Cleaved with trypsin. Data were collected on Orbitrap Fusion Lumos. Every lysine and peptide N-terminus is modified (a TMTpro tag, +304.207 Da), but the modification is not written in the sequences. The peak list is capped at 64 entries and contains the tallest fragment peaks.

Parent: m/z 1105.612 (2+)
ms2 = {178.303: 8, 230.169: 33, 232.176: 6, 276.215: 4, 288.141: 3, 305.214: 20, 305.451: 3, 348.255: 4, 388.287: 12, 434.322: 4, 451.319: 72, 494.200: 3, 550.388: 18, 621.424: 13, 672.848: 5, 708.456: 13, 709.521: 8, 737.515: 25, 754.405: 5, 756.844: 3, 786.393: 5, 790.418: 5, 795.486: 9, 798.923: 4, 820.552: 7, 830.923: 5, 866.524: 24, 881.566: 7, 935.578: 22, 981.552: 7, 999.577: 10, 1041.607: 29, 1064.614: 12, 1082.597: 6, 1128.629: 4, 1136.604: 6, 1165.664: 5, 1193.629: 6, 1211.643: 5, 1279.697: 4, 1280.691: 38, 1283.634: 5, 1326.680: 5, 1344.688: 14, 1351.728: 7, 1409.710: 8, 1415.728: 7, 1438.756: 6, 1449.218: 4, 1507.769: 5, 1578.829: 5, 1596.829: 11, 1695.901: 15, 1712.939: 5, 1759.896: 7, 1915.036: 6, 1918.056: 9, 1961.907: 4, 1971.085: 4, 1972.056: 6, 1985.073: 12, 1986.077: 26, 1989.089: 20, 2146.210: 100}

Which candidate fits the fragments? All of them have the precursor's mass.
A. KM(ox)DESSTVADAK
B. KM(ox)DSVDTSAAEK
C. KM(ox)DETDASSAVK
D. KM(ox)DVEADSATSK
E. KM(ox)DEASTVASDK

C.

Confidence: 99%
Annotated peaks:
451.319 y1+
550.388 y2+
621.424 y3+
708.456 y4+
795.486 y5+
866.524 y6+
981.552 y7+
1082.597 y8+
1211.643 y9+
737.515 b1+
999.577 b3+
1128.629 b4+
1344.688 b6+
672.848 b6++
1415.728 b7+
830.923 b10++
1759.896 b11+
1193.629 y9-H2O+
1409.710 y11-CH4SO+
820.552 b2-CH4SO+
935.578 b3-CH4SO+
1064.614 b4-CH4SO+
1165.664 b5-CH4SO+
1280.691 b6-CH4SO+
1351.728 b7-CH4SO+
1438.756 b8-CH4SO+
786.393 b9-H2O++
1596.829 b10-CH4SO+
1695.901 b11-CH4SO+
709.521 a1+
305.214 cleaved tag